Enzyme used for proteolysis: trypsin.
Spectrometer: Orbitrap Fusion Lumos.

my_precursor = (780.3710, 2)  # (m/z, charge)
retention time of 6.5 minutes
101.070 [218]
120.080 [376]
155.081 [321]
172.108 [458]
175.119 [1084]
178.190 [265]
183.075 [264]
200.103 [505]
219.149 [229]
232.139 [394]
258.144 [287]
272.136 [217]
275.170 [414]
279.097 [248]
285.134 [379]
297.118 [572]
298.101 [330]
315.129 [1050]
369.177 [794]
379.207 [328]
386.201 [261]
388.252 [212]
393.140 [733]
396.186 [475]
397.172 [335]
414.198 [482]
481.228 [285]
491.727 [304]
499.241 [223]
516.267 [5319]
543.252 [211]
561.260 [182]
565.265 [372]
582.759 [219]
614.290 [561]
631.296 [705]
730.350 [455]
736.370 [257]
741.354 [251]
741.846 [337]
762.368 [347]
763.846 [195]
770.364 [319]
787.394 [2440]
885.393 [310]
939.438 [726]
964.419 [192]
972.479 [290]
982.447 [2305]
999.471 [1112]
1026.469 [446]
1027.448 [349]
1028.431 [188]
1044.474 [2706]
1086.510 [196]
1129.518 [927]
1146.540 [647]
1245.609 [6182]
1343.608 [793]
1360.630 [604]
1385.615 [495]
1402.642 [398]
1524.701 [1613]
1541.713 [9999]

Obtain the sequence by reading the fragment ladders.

The 2+ precursor ion, m/z 780.3710, has neutral mass 1558.727 Da.

y series | from C-terminus | start H2O + H+ (19.018):
y1 175.119: +156.101 = R
y2 232.139: +57.020 = G
y3 379.207: +147.068 = F
y4 516.267: +137.060 = H
y5 631.296: +115.029 = D
y6 787.394: +156.098 = R
y8 999.471: +212.077 = a gap that fits D + P (order open)
y9 1146.540: +147.069 = F
y10 1245.609: +99.069 = V
y11 1360.630: +115.021 = D
From the final y ion to the full peptide (MH+): 199.10 = a gap that fits A + Q (order open)

b series, N-terminal residue first, counted from a proton (1.007):
b2 200.103: +199.096 = a gap that fits A + Q (order open)
b3 315.129: +115.026 = D
b4 414.198: +99.069 = V
b5 561.260: +147.062 = F
b? 1044.474: +483.214 = residues not identified by this step
b? 1385.615: +341.141 = residues not identified by this step
From: last b ion; to: whole peptide (MH+ - H2O); difference: 156.11 = R

Reading, N- to C-terminus: [199.096]DVF[212.077]RDHFGR (unresolved stretches are given as masses).

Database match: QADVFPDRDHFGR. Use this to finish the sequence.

Gap 199.096 -> QA (199.096)
Gap 212.077 -> PD (212.080)
Its calculated mass is 1558.728 Da, and the precursor gives 1558.727.

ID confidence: 0.99
Matched peaks:
- 101.070: a1
- 120.080: imm(F)
- 172.108: a2
- 175.119: y1
- 183.075: b2-NH3
- 200.103: b2
- 232.139: y2
- 272.136: int. DR
- 285.134: int. HF
- 297.118: b3-H2O
- 298.101: b3-NH3
- 315.129: b3
- 379.207: y3
- 386.201: a4
- 396.186: b4-H2O
- 397.172: b4-NH3
- 414.198: b4
- 491.727: y8-NH3^2+
- 499.241: y4-NH3
- 516.267: y4
- 543.252: b5-H2O
- 561.260: b5
- 565.265: y9-NH3^2+
- 582.759: b10-NH3^2+
- 631.296: y5
- 770.364: y6-NH3
- 787.394: y6
- 885.393: y7-NH3
- 982.447: y8-NH3
- 999.471: y8
- 1026.469: b9-H2O
- 1027.448: b9-NH3
- 1044.474: b9
- 1129.518: y9-NH3
- 1146.540: y9
- 1245.609: y10
- 1343.608: y11-NH3
- 1360.630: y11
- 1385.615: b12